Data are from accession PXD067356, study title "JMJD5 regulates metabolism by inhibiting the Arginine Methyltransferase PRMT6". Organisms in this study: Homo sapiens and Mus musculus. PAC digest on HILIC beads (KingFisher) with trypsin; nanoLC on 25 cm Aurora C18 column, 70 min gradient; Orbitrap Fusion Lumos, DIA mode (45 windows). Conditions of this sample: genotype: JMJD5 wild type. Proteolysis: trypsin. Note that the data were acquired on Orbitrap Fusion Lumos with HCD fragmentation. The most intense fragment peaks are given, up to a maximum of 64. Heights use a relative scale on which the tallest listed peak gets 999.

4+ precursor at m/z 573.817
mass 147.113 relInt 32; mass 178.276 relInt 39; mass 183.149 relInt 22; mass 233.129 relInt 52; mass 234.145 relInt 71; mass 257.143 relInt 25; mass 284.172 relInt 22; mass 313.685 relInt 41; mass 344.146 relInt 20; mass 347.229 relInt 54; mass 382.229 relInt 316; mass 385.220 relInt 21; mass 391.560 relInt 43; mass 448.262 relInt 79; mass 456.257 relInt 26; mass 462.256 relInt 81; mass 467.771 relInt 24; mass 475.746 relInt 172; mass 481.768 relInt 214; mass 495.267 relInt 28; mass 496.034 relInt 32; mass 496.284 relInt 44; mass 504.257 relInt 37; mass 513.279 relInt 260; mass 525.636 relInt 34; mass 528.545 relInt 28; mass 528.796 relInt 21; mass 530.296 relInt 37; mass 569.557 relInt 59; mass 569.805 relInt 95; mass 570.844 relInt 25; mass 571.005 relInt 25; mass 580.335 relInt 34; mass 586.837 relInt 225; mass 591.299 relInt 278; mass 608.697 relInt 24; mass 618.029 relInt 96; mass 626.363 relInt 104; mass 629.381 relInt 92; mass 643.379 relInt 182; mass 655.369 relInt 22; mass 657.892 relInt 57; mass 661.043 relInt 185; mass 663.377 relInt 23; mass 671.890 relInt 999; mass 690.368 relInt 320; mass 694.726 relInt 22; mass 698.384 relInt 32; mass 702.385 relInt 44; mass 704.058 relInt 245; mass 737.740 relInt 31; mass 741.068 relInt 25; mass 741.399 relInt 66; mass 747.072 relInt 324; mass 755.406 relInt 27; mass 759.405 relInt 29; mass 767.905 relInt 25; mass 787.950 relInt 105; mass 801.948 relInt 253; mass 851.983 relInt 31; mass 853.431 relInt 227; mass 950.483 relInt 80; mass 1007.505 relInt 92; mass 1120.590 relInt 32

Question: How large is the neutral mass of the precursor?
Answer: A neutral mass of 2291.239 Da follows from (m/z − 1.00728) × 4.

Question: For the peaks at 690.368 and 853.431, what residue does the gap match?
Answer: Here the gap is 163.063, a match for tyrosine (Y) with its residue mass of 163.063.

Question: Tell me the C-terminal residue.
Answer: K, lysine.

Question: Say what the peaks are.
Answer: 147.113 (y1), 234.145 (y2), 347.229 (y3), 462.256 (y4), 591.299 (y5), 690.368 (y6), 853.431 (y7), 950.483 (y8), 475.746 (y8++), 1007.505 (y9), 504.257 (y9++), 1120.590 (y10), 481.768 (b8++), 530.296 (b9++), 586.837 (b10++), 391.560 (b10+++), 643.379 (b11++), 671.890 (b12++), 448.262 (b12+++), 801.948 (b14++), 663.377 (b12-NH3++), 569.557 (parent-NH3++++), 344.146 (int. VED), 385.220 (int. VRE), 569.805 (parent-NH3++++ iso1)

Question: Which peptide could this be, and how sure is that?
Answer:
* GNLRVREHPLLGPYVEDLSK	very high

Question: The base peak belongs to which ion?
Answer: Identity of m/z 671.890: b12++ - the first 12 residues (GNLRVREHPLLG), charge 2+.